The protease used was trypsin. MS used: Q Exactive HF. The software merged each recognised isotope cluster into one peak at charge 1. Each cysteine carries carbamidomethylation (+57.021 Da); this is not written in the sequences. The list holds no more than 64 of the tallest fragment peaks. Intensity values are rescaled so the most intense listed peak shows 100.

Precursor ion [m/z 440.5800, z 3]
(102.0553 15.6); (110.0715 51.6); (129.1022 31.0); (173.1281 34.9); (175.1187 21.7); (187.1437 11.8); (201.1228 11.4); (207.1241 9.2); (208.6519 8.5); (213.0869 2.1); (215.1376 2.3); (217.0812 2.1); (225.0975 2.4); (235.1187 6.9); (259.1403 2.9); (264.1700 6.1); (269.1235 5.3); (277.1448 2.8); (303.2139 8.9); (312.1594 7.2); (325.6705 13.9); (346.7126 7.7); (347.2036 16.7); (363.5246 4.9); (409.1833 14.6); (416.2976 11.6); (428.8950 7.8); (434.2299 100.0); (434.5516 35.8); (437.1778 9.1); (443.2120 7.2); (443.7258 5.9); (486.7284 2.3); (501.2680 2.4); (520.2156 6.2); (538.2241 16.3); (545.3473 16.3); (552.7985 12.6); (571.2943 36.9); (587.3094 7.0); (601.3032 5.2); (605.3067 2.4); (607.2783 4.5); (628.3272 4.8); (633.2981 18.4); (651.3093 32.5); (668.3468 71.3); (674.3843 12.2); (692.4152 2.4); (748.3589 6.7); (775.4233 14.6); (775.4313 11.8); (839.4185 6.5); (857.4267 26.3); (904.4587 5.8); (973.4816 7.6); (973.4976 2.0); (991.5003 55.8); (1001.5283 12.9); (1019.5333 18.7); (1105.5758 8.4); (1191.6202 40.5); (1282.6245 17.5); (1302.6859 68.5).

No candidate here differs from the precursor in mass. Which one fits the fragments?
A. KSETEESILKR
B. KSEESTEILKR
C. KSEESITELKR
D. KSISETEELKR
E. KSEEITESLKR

Candidate D, KSISETEELKR.

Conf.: high, 90%
What each peak is: y1 175.1187, y2 303.2139, y3 416.2976, y3++ 208.6519, y5 674.3843, y6 775.4313, y8 991.5003, y9++ 552.7985, y10 1191.6202, y4-H2O++ 264.1700, y8-H2O 973.4976, y10-H2O++ 587.3094, b6-H2O 628.3272, imm(E) 102.0553